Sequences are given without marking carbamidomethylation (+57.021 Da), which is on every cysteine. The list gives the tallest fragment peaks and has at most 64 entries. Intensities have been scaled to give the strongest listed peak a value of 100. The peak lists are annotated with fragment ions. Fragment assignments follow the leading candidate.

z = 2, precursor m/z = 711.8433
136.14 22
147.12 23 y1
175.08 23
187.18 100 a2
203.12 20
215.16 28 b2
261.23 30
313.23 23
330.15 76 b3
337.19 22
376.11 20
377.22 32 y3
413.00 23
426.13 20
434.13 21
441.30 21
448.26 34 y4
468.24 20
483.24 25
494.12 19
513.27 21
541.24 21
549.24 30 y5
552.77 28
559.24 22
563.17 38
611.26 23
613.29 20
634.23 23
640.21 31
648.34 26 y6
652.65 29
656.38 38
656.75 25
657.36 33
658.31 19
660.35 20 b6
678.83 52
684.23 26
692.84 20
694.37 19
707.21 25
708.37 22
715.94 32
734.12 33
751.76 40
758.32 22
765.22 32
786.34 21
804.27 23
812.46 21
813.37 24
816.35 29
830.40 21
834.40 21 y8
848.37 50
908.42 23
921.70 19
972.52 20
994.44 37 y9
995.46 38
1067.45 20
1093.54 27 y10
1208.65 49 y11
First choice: TLDVCADVTATEK (confident)
PTMs: only the fixed ones
Formula: C58H99N15O24S
Bond coverage: 10 of 12
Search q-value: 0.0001
Protein: Serine phosphatase (Tery_5014, Q10UZ8)
Position in protein: 58-70
Organism: Trichodesmium erythraeum
Observed mass: 1421.672 Da
Order not fixed by the main ion series: T1-L2, T11-E12

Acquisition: The sample analysed here came from Trichodesmium erythraeum IMS101. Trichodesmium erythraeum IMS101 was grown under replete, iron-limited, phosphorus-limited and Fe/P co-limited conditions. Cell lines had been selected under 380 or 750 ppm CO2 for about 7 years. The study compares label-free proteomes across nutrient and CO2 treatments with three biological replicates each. Conditions of this sample: strain: IMS101. Proteolytic enzyme: trypsin. The mass spectrometer used for acquisition was Orbitrap Fusion. Expect fragment mass errors of up to 0.5 m/z.